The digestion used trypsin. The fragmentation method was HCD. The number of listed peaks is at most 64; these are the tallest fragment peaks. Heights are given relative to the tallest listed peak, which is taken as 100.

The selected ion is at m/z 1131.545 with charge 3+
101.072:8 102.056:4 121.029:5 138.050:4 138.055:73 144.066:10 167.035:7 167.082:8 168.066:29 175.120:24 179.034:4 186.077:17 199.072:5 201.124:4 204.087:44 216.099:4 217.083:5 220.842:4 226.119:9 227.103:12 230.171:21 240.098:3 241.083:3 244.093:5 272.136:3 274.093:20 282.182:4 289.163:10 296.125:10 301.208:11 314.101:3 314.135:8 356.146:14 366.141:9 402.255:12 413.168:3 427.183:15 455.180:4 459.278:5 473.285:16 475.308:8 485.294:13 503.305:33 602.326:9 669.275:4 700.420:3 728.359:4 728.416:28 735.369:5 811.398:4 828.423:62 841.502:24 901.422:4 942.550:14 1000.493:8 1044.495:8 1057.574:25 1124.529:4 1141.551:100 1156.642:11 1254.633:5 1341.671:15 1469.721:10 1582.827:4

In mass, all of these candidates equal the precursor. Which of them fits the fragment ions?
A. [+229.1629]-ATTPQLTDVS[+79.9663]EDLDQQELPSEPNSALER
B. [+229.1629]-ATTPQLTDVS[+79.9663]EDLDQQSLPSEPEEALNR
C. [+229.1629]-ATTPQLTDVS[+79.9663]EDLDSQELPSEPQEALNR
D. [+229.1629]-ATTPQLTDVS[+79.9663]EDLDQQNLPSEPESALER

B.

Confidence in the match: 0.99
Peak annotations: 101.072 [immonium Q]; 102.056 [immonium E]; 175.120 [y1]; 199.072 [internal-TD-H2O]; 201.124 [internal-SL]; 216.099 [internal-QS]; 217.083 [internal-TD]; 226.119 [internal-PQ]; 227.103 [internal-EP]; 230.171 [cleaved tag]; 244.093 [internal-DQ]; 272.136 [y2-NH3]; 289.163 [y2]; 296.125 [internal-PSE-H2O]; 301.208 [b1]; 314.135 [internal-PSE]; 356.146 [internal-EPE]; 402.255 [b2]; 427.183 [internal-PEEA]; 473.285 [y4]; 475.308 [a3]; 485.294 [b3-H2O]; 503.305 [b3]; 602.326 [y5]; 669.275 [internal-PSEPEE]; 700.420 [a5]; 728.416 [b5]; 735.369 [y13++]; 811.398 [y7-NH3]; 828.423 [y7]; 841.502 [b6]; 942.550 [b7]; 1044.495 [y9]; 1057.574 [b8]; 1124.529 [y10-NH3]; 1141.551 [y10]; 1156.642 [b9]; 1254.633 [y11]; 1341.671 [y12]; 1469.721 [y13]; 1582.827 [b13-H3PO4]